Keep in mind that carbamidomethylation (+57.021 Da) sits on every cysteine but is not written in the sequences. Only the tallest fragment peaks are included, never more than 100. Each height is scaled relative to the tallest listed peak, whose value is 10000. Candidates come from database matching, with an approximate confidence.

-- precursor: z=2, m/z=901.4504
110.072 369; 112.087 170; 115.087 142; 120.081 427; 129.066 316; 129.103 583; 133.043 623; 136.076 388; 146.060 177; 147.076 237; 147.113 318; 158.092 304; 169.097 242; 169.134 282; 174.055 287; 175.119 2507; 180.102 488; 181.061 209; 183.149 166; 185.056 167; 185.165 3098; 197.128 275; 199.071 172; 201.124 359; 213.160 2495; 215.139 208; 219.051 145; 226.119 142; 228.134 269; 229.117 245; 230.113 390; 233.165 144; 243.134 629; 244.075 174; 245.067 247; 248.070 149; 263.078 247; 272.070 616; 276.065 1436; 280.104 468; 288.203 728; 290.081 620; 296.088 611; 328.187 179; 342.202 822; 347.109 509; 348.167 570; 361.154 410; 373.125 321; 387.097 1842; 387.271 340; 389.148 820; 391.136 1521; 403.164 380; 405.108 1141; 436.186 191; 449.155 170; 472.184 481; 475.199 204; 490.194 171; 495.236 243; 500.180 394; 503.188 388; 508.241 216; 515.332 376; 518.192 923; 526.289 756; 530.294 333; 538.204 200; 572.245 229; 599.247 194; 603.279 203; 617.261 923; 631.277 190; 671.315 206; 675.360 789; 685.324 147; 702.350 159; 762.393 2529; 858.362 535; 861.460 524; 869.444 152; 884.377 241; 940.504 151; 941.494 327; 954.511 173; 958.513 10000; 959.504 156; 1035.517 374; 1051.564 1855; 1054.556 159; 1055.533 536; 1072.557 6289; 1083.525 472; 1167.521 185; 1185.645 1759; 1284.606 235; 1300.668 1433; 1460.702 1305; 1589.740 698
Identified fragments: y1 at 175.119, y2 at 288.203, y3 at 387.271, y4 at 515.332, y5 at 675.360, y6 at 762.393, y7 at 861.460, y8 at 958.513, y9 at 1072.557, y10 at 1185.645, y11 at 1300.668, y12 at 1460.702, y13 at 1589.740, b2 at 213.160, b3 at 342.202, b5 at 617.261, y1-NH3 at 158.092, y8-H2O at 940.504, y8-NH3 at 941.494, y9-H2O at 1054.556, y9-NH3 at 1055.533, b5-H2O at 599.247, a2 at 185.165, PV-CO internal at 169.134, PV internal at 197.128, DI-CO internal at 201.124, LE-CO internal at 215.139, IN internal at 228.134, DI internal at 229.117, LE internal at 243.134, SC internal at 248.070, EC-H2O internal at 272.070, CD internal at 276.065, EC internal at 290.081, ECD-H2O internal at 387.097, CDI internal at 389.148, LEC internal at 403.164, ECD internal at 405.108, VSCQ internal at 475.199, CDIN internal at 503.188, LECD internal at 518.192, PVSCQV internal at 671.315, Imm-R-NH3 at 112.087, Imm-C(cam) at 133.043
What it could be:
- VLECDINPVSCQVLR: firm, 99%
Elemental formula: C75H128N22O25S2
Error: +0.0 ppm
Matched intensity: 72%
Bonds covered: 13 of 14
Observed mass: 1800.886 Da
Residues the ladder does not order: V1-L2

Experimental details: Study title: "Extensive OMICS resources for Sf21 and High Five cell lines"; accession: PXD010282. Species in the dataset: Spodoptera frugiperda and Trichoplusia ni. Sample details: strain: Sf21; material: cells; extract: tryptic peptides, high pH reversed-phase prefractionated; method: MaxQuant Andromeda peak list, HCD FTMS. Proteolytic enzyme: trypsin. The software merged each recognised isotope cluster into one peak at charge 1.